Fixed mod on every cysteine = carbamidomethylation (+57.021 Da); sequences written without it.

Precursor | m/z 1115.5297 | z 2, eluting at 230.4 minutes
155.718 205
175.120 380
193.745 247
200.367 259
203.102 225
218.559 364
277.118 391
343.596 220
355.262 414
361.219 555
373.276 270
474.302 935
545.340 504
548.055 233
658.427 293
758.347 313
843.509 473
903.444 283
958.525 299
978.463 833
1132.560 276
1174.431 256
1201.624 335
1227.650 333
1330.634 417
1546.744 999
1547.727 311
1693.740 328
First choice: EFFIM[Oxidation]SEENEDGQLALSVR (confidence 90%)
Chemical formula: C96H148N24O35S
Monoisotopic mass: 2229.0260 Da
Precursor mass error: +8.5 ppm
Matched intensity: 54%
Cleavages seen: 12 of 18
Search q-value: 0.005
Residues the ladder does not order: E1-F2, F3-I4, S6-E7, N9-E10, G12-Q13, S17-V18
Peak labels:
- y1, 175.120
- b2, 277.118
- y3, 361.219
- y4, 474.302
- y5, 545.340
- y6, 658.427
- y8, 843.509
- y9, 958.525
- y11, 1201.624
- y12, 1330.634
- y14, 1546.744
- y15, 1693.740

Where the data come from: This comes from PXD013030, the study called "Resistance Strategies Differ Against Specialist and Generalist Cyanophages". The proteins underwent trypsin digestion. The measurements used Q Exactive as the mass spectrometer and HCD for fragmentation.